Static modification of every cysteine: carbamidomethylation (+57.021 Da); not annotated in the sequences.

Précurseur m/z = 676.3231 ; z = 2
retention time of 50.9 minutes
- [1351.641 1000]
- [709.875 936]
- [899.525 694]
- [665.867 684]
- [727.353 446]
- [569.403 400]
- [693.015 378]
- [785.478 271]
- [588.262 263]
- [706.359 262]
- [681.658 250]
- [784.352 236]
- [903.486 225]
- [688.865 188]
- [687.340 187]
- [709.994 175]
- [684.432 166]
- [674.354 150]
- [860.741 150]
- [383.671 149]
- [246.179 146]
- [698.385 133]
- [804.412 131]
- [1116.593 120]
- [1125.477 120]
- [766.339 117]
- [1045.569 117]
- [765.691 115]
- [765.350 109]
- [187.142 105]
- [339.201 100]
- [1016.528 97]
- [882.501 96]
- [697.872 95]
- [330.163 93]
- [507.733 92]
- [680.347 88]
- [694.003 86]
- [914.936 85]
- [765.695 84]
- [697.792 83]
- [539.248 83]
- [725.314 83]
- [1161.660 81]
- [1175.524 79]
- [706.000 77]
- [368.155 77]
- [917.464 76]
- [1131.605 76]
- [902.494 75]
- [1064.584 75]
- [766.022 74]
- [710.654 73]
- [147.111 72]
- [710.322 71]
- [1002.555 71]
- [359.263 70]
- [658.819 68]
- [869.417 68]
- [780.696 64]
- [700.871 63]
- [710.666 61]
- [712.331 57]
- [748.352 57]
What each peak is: {"y3 +PHD": 368.155, "y6 +VEE": 725.314, "y10": 1125.477, "prec": 1351.641}
Putative IDs:
  LIDDGLVEEPHD [doubtful]

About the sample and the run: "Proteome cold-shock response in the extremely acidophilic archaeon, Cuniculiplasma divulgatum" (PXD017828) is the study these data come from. Species: Cuniculiplasma divulgatum. Digestion protease: trypsin.